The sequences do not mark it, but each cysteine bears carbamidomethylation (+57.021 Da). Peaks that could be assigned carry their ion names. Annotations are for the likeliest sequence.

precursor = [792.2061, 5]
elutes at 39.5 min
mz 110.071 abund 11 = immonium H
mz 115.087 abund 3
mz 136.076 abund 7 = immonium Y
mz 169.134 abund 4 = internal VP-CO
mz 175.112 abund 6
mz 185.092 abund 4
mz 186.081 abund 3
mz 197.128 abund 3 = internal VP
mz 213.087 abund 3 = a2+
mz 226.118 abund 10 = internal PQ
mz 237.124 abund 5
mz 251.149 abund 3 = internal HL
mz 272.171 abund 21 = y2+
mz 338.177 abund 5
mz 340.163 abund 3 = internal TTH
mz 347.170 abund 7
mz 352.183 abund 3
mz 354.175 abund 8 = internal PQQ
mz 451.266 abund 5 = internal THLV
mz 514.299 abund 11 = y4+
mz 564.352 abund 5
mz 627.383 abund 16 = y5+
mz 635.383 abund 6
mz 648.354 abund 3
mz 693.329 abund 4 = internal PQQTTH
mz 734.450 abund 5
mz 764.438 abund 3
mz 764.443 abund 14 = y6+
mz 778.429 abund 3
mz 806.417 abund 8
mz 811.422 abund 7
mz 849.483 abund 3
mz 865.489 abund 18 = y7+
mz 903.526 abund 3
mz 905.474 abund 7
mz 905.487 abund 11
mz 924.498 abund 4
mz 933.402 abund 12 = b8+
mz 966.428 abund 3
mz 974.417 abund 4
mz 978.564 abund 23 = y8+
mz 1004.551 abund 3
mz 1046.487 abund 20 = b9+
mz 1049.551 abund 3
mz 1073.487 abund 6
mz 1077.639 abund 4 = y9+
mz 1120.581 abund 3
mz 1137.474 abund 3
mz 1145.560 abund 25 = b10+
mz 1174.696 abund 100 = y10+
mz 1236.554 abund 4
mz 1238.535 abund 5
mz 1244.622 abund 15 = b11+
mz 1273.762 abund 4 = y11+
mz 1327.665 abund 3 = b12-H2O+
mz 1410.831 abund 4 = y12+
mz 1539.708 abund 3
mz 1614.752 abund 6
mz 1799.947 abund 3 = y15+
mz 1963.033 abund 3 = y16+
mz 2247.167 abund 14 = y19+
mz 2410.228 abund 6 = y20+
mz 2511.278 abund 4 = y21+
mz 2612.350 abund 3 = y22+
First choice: (-17.03)-QEPQQTTHLVVTTTYGQVYHHDHVPVITHLLEPR
Match probability: 0.99
PTMs: cyclisation to pyroglutamate on the N-terminus
Precursor mass error: -0.7 ppm
Explained intensity: 72%
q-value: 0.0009
Source protein: Lipoprotein (A0A1Z5KX70)
Organism: Ornithodoros moubata
Measured neutral mass: 3955.994 Da

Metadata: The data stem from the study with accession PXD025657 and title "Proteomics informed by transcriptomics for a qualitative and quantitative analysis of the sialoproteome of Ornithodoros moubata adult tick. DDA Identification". This one is from Ornithodoros moubata. The sample: material: saliva; time: adult. Digestion: trypsin. Which instrument? TripleTOF 6600.